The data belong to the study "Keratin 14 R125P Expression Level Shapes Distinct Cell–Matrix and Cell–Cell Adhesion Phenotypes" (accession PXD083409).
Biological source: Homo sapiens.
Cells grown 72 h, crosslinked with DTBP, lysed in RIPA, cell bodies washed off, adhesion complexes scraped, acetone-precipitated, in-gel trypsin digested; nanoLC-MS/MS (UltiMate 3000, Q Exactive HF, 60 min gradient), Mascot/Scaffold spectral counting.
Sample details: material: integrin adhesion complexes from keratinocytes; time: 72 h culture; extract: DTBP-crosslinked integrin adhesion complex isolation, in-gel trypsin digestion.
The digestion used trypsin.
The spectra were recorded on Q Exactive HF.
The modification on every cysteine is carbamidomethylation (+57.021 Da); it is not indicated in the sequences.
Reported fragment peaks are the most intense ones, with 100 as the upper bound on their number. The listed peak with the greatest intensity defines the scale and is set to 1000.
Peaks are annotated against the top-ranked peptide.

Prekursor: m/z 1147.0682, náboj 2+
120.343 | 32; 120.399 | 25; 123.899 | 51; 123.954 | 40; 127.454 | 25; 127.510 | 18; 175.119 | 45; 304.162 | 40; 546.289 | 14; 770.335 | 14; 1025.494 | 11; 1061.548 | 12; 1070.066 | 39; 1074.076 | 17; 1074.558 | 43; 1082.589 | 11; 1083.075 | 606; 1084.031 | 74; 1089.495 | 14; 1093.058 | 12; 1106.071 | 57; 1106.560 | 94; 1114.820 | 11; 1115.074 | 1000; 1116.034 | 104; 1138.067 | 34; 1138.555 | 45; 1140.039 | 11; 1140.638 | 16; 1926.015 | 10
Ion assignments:
mz,ion
175.119,y1 +R
304.162,y2 +E
546.289,y4 +LE
1140.638,b10
1089.495,y9-CH4SO
1115.074,prec-CH4SO++
1138.067,prec-H2O++
1138.555,prec-NH3++
Proposed peptide: AKTQINSQLRPM[Oxidation]M[Oxidation]SELEER
Assignment confidence: 0.60
Precursor neutral mass: 2292.122 Da